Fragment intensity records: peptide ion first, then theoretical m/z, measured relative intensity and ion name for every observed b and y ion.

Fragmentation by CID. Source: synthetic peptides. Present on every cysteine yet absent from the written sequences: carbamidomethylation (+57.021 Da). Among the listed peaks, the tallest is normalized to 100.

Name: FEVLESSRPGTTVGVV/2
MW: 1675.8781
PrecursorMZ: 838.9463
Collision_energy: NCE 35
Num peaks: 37
274.176 1 y3
277.118 2 b2
373.245 1 y4
376.187 3 b3
443.261 1 y9²⁺
474.292 1 y5
489.271 1 b4
523.269 1 b9²⁺
530.293 1 y11²⁺
575.340 1 y6
602.304 1 b11²⁺
618.313 4 b5
632.361 1 y7
651.357 1 y13²⁺
652.828 2 b12²⁺
700.891 2 y14²⁺
702.362 10 b13²⁺
705.345 2 b6
729.414 80 y8
730.873 36 b14²⁺
765.412 1 y15²⁺
780.407 78 b15²⁺
792.377 2 b7
885.515 6 y9
948.479 100 b8
972.547 6 y10
1045.531 1 b9
1059.579 11 y11
1102.553 1 b10
1188.622 6 y12
1203.600 7 b11
1301.706 3 y13
1304.648 4 b12
1400.774 1 y14
1403.717 7 b13
1460.738 2 b14
1559.806 1 b15

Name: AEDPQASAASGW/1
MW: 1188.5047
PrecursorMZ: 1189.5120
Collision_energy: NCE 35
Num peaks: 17
349.151 1 y3
413.167 1 b4
420.188 2 y4
491.225 2 y5
541.225 4 b5
578.257 8 y6
612.262 25 b6
649.294 9 y7
699.294 29 b7
770.332 68 b8
777.353 2 y8
841.369 100 b9
874.405 73 y9
928.401 99 b10
985.422 72 b11
989.432 16 y10
1118.475 1 y11

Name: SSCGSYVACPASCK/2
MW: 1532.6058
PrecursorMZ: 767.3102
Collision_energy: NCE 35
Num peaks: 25
307.143 6 y2
335.102 2 b3
392.123 2 b4
394.175 12 y3
397.170 1 y7²⁺
465.213 2 y4
479.155 3 b5
562.265 81 y5
600.263 1 y11²⁺
642.219 7 b6
680.278 44 y12²⁺
722.296 77 y6
741.287 25 b7
793.333 100 y7
812.324 21 b8
892.402 57 y8
972.355 29 b9
1055.465 34 y9
1069.408 1 b10
1140.445 12 b11
1142.497 10 y10
1199.518 19 y11
1227.477 7 b12
1359.549 1 y12
1387.508 4 b13

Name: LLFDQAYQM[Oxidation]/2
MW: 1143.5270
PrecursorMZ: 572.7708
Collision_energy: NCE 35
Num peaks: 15
166.053 23 y1
227.175 11 b2
294.112 39 y2
374.244 14 b3
457.175 81 y3
489.271 39 b4
528.212 100 y4
617.329 50 b5
656.271 12 y5
688.366 65 b6
771.298 23 y6
851.430 64 b7
918.366 9 y7
979.488 83 b8
1031.450 2 y8

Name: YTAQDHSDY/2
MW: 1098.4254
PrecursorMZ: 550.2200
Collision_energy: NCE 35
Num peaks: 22
182.081 7 y1
261.103 1 y4²⁺
265.118 29 b2
297.108 4 y2
318.617 9 y5²⁺
336.155 1 b3
358.654 1 b6²⁺
382.646 1 y6²⁺
384.140 2 y3
402.170 1 b7²⁺
459.683 22 b8²⁺
464.214 4 b4
468.688 5 y8²⁺
521.199 5 y4
579.241 3 b5
636.226 18 y5
716.300 6 b6
764.285 15 y6
803.332 5 b7
835.322 100 y7
918.359 19 b8
936.369 15 y8

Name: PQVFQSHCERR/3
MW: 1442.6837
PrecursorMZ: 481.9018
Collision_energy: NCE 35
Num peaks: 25
166.114 4 y2²⁺
175.119 2 y1
226.119 12 b2
230.635 1 y3²⁺
310.650 1 y4²⁺
325.187 3 b3
331.220 2 y2
379.180 1 y5²⁺
422.696 3 y6²⁺
460.263 2 y3
472.255 4 b4
492.721 1 b8²⁺
557.243 1 b9²⁺
560.259 20 y8²⁺
600.314 2 b5
609.793 100 y9²⁺
620.293 1 y4
635.293 3 b10²⁺
673.823 36 y10²⁺
687.346 1 b6
757.352 1 y5
824.405 1 b7
844.384 1 y6
972.443 1 y7
1113.478 2 b9

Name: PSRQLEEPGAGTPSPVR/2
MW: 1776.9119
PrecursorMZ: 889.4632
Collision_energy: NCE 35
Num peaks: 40
341.193 4 b3
371.240 2 y3
421.230 1 y9²⁺
458.272 1 y4
469.241 2 b8²⁺
469.252 2 b4
497.751 1 b9²⁺
533.270 1 b10²⁺
534.278 1 y11²⁺
555.325 8 y5
582.336 4 b5
598.799 1 y12²⁺
612.304 1 b12²⁺
655.341 1 y13²⁺
656.373 3 y6
660.831 1 b13²⁺
704.347 1 b14²⁺
711.378 32 b6
713.394 6 y7
719.370 1 y14²⁺
784.431 4 y8
797.421 8 y15²⁺
802.407 2 b16²⁺
840.421 61 b7
841.453 18 y9
937.474 1 b8
938.505 100 y10
994.495 2 b9
1065.532 4 b10
1067.548 35 y11
1122.554 4 b11
1196.591 11 y12
1223.601 6 b12
1309.675 8 y13
1320.654 1 b13
1407.686 3 b14
1437.733 9 y14
1504.739 1 b15
1593.834 1 y15
1603.807 7 b16

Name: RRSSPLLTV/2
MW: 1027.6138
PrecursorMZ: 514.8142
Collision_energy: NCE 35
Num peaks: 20
219.134 29 y2
244.140 2 b4²⁺
292.667 4 b5²⁺
313.210 13 b2
332.218 5 y3
349.209 38 b6²⁺
400.242 5 b3
405.751 100 b7²⁺
436.764 3 y8²⁺
445.302 1 y4
456.275 84 b8²⁺
487.274 8 b4
542.355 14 y5
584.326 1 b5
629.387 5 y6
697.410 9 b6
716.419 1 y7
810.494 15 b7
872.520 2 y8
911.542 2 b8

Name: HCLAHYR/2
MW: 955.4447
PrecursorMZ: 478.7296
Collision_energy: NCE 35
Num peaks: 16
175.119 9 y1
241.613 1 b4²⁺
298.097 52 b2
310.142 1 b5²⁺
330.185 3 y5²⁺
338.182 11 y2
391.674 3 b6²⁺
410.200 59 y6²⁺
411.181 15 b3
475.241 2 y3
482.218 3 b4
546.278 36 y4
619.277 9 b5
659.362 100 y5
782.340 9 b6
819.393 71 y6

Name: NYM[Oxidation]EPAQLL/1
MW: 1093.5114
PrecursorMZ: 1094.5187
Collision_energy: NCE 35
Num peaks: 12
373.245 1 y3
425.149 2 b3
444.282 1 y4
541.334 41 y5
554.192 6 b4
651.244 1 b5
670.377 8 y6
722.281 7 b6
817.412 14 y7
850.340 34 b7
963.424 100 b8
980.476 4 y8